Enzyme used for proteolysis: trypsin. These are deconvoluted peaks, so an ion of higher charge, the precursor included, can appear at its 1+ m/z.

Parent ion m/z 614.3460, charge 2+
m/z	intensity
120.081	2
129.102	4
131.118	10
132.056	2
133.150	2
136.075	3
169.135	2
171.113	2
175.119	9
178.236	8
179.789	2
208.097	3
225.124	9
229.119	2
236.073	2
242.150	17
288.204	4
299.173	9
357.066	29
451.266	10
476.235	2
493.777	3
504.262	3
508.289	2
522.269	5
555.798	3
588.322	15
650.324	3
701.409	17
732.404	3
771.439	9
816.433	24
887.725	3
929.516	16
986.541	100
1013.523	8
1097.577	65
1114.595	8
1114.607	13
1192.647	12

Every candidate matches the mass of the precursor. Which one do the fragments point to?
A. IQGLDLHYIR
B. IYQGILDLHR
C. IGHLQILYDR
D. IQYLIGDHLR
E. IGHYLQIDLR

A, which is IQGLDLHYIR. Number of matched b and y ions: 12 for A, 2 for B, 3 for C, 6 for D and 4 for E.

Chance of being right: 99%
Peak labels: 986.541 is y8, 1097.577 is y9-NH3, 816.433 is y6, 242.150 is b2, 701.409 is y5, 929.516 is y7, 588.322 is y4, 451.266 is y3, 175.119 is y1, 299.173 is b3, 225.124 is b2-NH3, 1114.595 is y9, 288.204 is y2, 493.777 is y8^2, 136.075 is immonium Y, 229.119 is int. LD, 171.113 is int. GL